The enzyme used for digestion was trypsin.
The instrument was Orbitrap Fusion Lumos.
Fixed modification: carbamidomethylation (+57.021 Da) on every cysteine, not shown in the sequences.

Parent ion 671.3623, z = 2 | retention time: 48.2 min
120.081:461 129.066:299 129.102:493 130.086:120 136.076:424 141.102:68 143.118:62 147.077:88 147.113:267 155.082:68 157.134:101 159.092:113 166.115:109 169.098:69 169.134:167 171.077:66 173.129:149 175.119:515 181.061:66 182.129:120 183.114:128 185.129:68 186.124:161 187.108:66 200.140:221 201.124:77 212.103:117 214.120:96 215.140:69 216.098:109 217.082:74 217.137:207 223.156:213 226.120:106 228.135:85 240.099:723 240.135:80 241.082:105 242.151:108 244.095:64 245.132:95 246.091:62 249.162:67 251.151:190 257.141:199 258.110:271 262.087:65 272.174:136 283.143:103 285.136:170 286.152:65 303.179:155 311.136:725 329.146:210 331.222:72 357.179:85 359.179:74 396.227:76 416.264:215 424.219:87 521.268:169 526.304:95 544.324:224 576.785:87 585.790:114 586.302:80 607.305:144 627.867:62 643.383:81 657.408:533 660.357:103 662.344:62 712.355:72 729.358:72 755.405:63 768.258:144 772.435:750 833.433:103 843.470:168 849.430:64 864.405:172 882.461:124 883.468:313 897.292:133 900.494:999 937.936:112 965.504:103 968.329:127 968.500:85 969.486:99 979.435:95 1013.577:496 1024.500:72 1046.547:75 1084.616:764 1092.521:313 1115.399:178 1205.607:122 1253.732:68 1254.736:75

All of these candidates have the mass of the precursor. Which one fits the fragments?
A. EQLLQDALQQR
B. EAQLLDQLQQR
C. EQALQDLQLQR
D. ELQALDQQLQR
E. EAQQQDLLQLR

Option C. Matching the b and y ions to the spectrum gives 5 for A, 6 for B, 11 for C, 5 for D and 4 for E.

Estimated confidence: 99%
Labelled peaks: 157.13 [internal AL-CO], 175.12 [y1], 185.13 [internal AL], 216.10 [internal QD-CO], 240.10 [b2-H2O], 241.08 [b2-NH3], 242.15 [internal LQ], 244.10 [internal QD], 258.11 [b2], 286.15 [y2-NH3], 303.18 [y2], 311.14 [b3-H2O], 329.15 [b3], 357.18 [internal LQD], 416.26 [y3], 424.22 [b4-H2O], 544.32 [y4], 657.41 [y5], 755.41 [y6-NH3], 772.44 [y6], 883.47 [y7-NH3], 900.49 [y7], 1013.58 [y8], 1084.62 [y9]